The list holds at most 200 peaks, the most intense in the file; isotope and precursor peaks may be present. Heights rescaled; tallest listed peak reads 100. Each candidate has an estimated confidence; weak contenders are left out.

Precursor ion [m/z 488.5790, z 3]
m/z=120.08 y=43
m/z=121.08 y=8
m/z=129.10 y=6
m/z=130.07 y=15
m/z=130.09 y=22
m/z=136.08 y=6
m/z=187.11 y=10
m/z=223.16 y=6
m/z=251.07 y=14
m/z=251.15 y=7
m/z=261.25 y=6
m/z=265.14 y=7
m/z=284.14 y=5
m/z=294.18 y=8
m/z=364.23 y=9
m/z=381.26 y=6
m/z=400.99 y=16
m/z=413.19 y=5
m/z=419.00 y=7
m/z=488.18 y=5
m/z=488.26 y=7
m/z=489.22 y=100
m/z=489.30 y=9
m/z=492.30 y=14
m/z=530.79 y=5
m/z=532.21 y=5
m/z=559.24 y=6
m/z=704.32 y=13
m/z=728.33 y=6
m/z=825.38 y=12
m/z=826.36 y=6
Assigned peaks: 120.08 = imm(F) | 121.08 = imm(F) M+1 | 129.10 = y1-H2O | 130.09 = y1-NH3 | 223.16 = a2 | 251.15 = b2 | 294.18 = y2 | 364.23 = b3 | 413.19 = y7²⁺ | 492.30 = b4 | 728.33 = y6 | 825.38 = y7
Ranking:
1. HLIQFPDGFDFK - 0.99
Molecular formula: C71H98N16O18; Monoisotopic mass: 1462.7245 Da; Precursor error: -6.4 ppm; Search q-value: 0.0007; Organism: Aspergillus oryzae; Observed mass: 1462.715 Da; Order not fixed by the main ion series: H1-L2, D7-D10, F11-K12

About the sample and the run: The study's record names Lathyrus oleraceus and Aspergillus oryzae RIB40. Sample details: material: aqueous extract of colonized pea; time: 7 days; medium: whole yellow pea (solid-state fermentation). Digestion: trypsin. Acquired on Orbitrap Exploris 480.